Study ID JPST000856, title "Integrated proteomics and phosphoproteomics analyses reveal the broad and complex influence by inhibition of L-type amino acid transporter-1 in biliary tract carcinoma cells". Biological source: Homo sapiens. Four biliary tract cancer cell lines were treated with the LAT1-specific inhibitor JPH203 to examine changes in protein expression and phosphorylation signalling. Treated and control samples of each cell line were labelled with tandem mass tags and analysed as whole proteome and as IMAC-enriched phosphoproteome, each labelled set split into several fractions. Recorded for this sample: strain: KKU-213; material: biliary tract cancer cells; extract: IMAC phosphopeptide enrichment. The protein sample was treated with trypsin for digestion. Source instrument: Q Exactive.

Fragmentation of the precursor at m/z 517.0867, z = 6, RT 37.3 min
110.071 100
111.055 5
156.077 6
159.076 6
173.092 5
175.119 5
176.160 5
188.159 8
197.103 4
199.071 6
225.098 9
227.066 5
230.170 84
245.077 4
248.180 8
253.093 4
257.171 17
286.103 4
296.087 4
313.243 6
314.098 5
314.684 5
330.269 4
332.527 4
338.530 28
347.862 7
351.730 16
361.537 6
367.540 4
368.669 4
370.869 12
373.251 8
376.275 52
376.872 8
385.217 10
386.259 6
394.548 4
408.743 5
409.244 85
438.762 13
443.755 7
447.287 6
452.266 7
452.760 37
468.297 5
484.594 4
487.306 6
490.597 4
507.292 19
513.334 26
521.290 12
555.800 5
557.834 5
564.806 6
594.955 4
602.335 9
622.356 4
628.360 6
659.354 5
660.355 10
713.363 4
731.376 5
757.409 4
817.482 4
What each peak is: y1 +K[+229.1629] = 376.275; y2 +H = 513.334; y2^2 = 257.171; y3 +D = 628.360; y3^2 = 314.684; y4 +E = 757.409; y5^2 +K[+229.1629] = 557.834; y6^2 +E = 622.356; b2^2 +[+229.1629]-K[+229.1629]D = 351.730; b3 +D = 817.482; b3^2 = 409.244; b4^2 +S = 452.760; b5^2 +H = 521.290; b5^3 = 347.862; b4-H2O^2 = 443.755; b6-H3PO4^2 = 555.800; int(SH-CO) = 197.103; int(SH) = 225.098; int(ED-H2O) = 227.066; int(ED) = 245.077; int(DH) = 253.093; int(EK[+229.1629]) = 487.306; int(DEK[+229.1629]) = 602.335; int(EDEK[+229.1629]) = 731.376; immonium H = 110.071; tag ion = 230.170
Possible identities:
* [+229.1629]-K[+229.1629]DDSHS[+79.9663]AEDSEDEK[+229.1629]EDHK[+229.1629] 0.60
* [+229.1629]-K[+229.1629]DDSHSAEDS[+79.9663]EDEK[+229.1629]EDHK[+229.1629] 0.35
These differ only in where the modification sits.
Source protein: Nuclear ubiquitous casein and cyclin-dependent kinase substrate 1 (NUCKS1, Q9H1E3)
Taxon: Homo sapiens